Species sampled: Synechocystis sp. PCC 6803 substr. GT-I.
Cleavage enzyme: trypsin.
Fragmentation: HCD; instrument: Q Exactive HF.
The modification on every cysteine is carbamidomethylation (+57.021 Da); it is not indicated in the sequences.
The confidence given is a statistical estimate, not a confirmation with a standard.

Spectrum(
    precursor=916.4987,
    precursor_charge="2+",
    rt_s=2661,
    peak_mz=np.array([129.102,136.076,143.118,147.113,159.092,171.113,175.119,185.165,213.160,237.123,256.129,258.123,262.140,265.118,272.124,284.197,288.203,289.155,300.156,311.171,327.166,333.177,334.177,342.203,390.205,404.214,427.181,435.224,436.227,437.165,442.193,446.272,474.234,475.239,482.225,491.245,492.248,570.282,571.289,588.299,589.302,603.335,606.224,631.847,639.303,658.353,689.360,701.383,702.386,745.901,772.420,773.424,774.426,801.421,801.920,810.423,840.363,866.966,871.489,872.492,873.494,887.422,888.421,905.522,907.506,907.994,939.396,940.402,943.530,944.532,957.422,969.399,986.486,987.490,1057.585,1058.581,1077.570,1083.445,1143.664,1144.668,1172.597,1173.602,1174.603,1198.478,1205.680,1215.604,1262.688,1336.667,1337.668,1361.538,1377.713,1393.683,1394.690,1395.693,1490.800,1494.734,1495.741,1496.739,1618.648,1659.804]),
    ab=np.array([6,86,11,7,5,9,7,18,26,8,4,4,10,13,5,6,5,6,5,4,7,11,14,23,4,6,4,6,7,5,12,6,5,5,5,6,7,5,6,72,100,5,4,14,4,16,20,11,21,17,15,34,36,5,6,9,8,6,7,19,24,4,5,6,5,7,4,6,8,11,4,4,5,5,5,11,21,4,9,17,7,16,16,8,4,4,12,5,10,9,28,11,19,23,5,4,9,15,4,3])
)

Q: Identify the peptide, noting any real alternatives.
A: VLEIN[Deamidated]GKGDNYQLVLR
Posterior probability: 0.99

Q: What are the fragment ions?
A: 136.076 Y immonium; 175.119 y1; 185.165 a2; 213.160 b2; 288.203 y2; 342.203 b3; 603.335 y10 2+; 631.847 y11 2+; 689.360 y12 2+; 745.901 y13 2+; 801.421 y14-H2O 2+; 801.920 y14-H2O 2+ M+1; 810.423 y14 2+; 866.966 y15 2+; 905.522 y7; 907.994 p-NH3 2+; 1077.570 y9; 1262.688 y11; 1377.713 y12; 1490.800 y13

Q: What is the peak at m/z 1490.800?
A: Assignment for m/z 1490.800: y13, i.e. the last 13 residues (INGKGDNYQLVLR), charge 1+.

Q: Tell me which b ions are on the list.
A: b2 and b3.

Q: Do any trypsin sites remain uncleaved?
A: Yes; the enzyme missed 1, after K7.

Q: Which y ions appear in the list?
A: y1, y2, y7, y9, y10, y11, y12, y13, y14 and y15.